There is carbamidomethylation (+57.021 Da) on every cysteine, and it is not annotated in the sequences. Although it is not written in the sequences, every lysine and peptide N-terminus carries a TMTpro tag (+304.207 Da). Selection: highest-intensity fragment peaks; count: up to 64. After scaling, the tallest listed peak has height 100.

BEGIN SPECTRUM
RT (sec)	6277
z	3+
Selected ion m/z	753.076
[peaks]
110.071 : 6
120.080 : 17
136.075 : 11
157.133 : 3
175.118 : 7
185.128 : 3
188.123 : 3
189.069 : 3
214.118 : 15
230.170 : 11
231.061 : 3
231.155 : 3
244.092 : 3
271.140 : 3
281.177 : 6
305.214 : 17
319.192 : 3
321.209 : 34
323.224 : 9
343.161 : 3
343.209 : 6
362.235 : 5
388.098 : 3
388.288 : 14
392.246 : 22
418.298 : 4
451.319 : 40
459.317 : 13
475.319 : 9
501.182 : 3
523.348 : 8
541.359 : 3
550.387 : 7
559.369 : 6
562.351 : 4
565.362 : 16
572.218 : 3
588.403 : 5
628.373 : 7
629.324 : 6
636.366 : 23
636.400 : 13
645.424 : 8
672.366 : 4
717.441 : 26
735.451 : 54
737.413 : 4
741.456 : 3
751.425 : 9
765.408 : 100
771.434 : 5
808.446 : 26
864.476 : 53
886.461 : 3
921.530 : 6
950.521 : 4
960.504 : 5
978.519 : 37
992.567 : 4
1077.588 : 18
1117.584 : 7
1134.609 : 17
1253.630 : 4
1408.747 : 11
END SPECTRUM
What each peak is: 451.319 = y1, 565.362 = y2, 636.400 = y3, 751.425 = y4, 808.446 = y5, 921.530 = y6, 992.567 = y7, 392.246 = b1, 636.366 = b3, 765.408 = b4, 864.476 = b5, 978.519 = b6, 1077.588 = b7, 1134.609 = b8, 960.504 = b6-18, 1117.584 = b8-17, 737.413 = a4, 950.521 = a6, 157.133 = AL-28 internal, 185.128 = AL internal, 189.069 = GM internal, 214.118 = VN internal, 244.092 = GDA internal, 271.140 = NVG internal, 343.161 = EVN internal, 120.080 = immonium F, 305.214 = intact tag
Putative peptide: SPFEVNVGMALGDANK (0.99)
PTMs: only the fixed ones | Formula: C87[13C]14H163N21[15N]4O30S | Calculated monoisotopic mass: 2256.2069 Da | Backbone bonds with an ion: 14 of 15 | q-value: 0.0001 | Protein: Filamin-C (Flnc, Q8VHX6) | Protein positions: 363-378 | Taxon: Mus musculus

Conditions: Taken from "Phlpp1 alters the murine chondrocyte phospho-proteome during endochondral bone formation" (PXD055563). The sample was prepared from Mus musculus. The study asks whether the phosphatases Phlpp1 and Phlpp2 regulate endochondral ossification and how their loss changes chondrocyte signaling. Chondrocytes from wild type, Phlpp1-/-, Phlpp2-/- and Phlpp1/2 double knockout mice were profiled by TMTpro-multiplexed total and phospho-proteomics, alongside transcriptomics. Sample details: material: chondrocytes; extract: total protein (unenriched); fraction: 10. The protease used was trypsin. Spectra were acquired on Orbitrap Fusion Lumos.